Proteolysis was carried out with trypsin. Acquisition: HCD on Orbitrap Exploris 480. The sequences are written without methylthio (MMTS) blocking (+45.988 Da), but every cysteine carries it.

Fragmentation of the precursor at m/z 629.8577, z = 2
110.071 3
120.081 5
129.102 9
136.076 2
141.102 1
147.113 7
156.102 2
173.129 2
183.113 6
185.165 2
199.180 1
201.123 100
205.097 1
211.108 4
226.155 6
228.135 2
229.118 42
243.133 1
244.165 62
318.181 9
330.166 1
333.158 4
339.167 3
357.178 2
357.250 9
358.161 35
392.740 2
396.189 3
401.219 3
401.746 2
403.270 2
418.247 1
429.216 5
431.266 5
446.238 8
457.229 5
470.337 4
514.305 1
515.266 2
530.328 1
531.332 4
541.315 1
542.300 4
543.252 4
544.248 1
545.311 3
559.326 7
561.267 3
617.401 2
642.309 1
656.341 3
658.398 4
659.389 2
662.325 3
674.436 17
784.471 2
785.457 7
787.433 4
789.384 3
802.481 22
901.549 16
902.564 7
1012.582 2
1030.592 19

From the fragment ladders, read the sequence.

The precursor ion at m/z 629.8577 carries charge 2+, so its neutral mass is 1257.701 Da.

Stepping through the y ions from the C-terminus, beginning from water plus a proton (19.018):
y1 147.113: +128.095 = K
y2 244.165: +97.052 = P
y3 357.250: +113.085 = L/I
y4 470.337: +113.087 = L/I
y5 617.401: +147.064 = F
y7 802.481: +185.080 = a gap that could be A + N, or G + Q
y8 901.549: +99.068 = V
y9 1030.592: +129.043 = E
MH+ exceeds the last y ion by 228.12, corresponding to a gap that could be D + L/I, or E + V

b ladder (N-terminus first), start = proton (1.007):
b2 229.118: +228.111 = a gap that could be D + L/I, or E + V, or M + P
b3 358.161: +129.043 = E
b4 457.229: +99.068 = V
b6 642.309: +185.080 = a gap that could be A + N, or G + Q
b7 789.384: +147.075 = F

So far the sequence reads (228.111 Da)EV(185.080 Da)FLLPK, with masses in place of the unread parts. L = Leu or Ile.

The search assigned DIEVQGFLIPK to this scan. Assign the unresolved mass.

DI accounts for the 228.111 gap (calc. 228.111).
QG accounts for the 185.080 gap (calc. 185.080).
Peptide mass: 1257.697 Da (calculated).

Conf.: high, 99%
Identified fragments:
y1 147.113
y2 244.165
y3 357.250
y4 470.337
y5 617.401
y7 802.481
y7 2+ 401.746
y8 901.549
y9 1030.592
b2 229.118
b3 358.161
b4 457.229
b6 642.309
b7 789.384
y1-H2O 129.102
y2-H2O 226.155
y7-NH3 785.457
y9-H2O 1012.582
b2-H2O 211.108
a2 201.123
a3 330.166
internal-GF 205.097
internal-VQ 228.135
internal-IE 243.133
internal-GFL 318.181
internal-QGF 333.158
internal-EVQ-H2O 339.167
internal-EVQ 357.178
internal-GFLI 431.266
internal-QGFL 446.238
imm(F) 120.081